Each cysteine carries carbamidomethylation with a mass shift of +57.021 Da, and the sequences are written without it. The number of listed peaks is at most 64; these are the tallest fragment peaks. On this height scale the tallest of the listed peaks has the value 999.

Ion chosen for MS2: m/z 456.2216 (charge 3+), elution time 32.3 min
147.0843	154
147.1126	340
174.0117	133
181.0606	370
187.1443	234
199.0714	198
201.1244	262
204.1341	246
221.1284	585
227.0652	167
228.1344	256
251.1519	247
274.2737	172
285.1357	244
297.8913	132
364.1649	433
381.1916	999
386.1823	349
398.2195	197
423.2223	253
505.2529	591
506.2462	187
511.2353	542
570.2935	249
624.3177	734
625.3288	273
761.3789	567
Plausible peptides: {"EDITFHLFCGK": 0.99}
Chemical formula: C62H91N15O18S
Explained intensity: 62%
Order taken from the database: E1-I3, T4-F5
Identified fragments: y1 at 147.1126, y2 at 204.1341, b2-H2O at 227.0652, HL internal at 251.1519, FH internal at 285.1357, y3 at 364.1649, y6++ at 381.1916, TFH internal at 386.1823, FHL internal at 398.2195, y8++ at 505.2529, y4 at 511.2353, y5 at 624.3177, y6 at 761.3789

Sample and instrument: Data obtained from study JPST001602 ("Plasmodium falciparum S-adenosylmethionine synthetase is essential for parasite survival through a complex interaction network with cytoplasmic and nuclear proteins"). Experimental condition: organism: Plasmodium falciparum; strain: NF54; extract: streptavidin pull-down of biotinylated proteins; method: nanoLC-MS/MS Orbitrap Exploris 480 DDA positive mode. Proteolysis was carried out with trypsin. The data were collected using HCD fragmentation.